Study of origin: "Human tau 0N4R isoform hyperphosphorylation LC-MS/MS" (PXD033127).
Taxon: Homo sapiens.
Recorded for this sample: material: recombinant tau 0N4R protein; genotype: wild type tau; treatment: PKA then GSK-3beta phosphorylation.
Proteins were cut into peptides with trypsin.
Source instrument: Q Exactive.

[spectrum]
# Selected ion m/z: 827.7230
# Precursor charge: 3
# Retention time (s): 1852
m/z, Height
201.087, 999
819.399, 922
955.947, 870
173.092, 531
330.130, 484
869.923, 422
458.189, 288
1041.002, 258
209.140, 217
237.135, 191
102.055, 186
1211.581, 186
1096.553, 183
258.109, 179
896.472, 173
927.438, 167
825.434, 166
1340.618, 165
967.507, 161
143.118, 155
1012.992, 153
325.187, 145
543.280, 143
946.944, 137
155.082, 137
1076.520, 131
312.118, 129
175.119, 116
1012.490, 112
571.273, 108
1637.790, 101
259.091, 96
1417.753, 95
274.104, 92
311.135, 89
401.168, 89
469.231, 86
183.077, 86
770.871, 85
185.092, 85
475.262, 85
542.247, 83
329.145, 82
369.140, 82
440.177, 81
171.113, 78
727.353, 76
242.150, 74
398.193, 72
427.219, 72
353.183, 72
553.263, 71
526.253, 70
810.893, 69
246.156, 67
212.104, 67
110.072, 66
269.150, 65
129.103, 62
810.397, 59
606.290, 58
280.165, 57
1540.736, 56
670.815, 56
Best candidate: AEEAGIGDTPSLEDEAAGH(cam)VTQAR - 0.70
Measured neutral mass: 2480.147 Da
Assignments: Imm-E at 102.055 | Imm-H at 110.072 | GI-CO internal at 143.118 | GI internal at 171.113 | a2+ at 173.092 | y1+ at 175.119 | b2-H2O+ at 183.077 | PS internal at 185.092 | b2+ at 201.087 | AGI internal at 242.150 | y2+ at 246.156 | EAG internal at 258.109 | EE internal at 259.091 | GDT internal at 274.104 | b3-H2O+ at 312.118 | EAAG internal at 329.145 | b3+ at 330.130 | b4+ at 401.168 | PSLE internal at 427.219 | b5-H2O+ at 440.177 | b5+ at 458.189 | y4+ at 475.262 | PSLED internal at 542.247 | a6+ at 543.280 | b6-H2O+ at 553.263 | b6+ at 571.273 | y11++ at 606.290 | y12++ at 670.815 | y13++ at 727.353 | y14++ at 770.871 | y15-H2O++ at 810.397 | y15-H2O++ isotope at 810.893 | y15++ at 819.399 | y7+ at 825.434 | y16++ at 869.923 | y8+ at 896.472 | y17++ at 927.438 | y18-H2O++ at 946.944 | y18++ at 955.947 | y9+ at 967.507 | y19++ at 1012.490 | y19++ isotope at 1012.992 | y20++ at 1041.002 | y21++ at 1076.520 | y10+ at 1096.553 | y11+ at 1211.581 | y12+ at 1340.618 | y14+ at 1540.736 | y15+ at 1637.790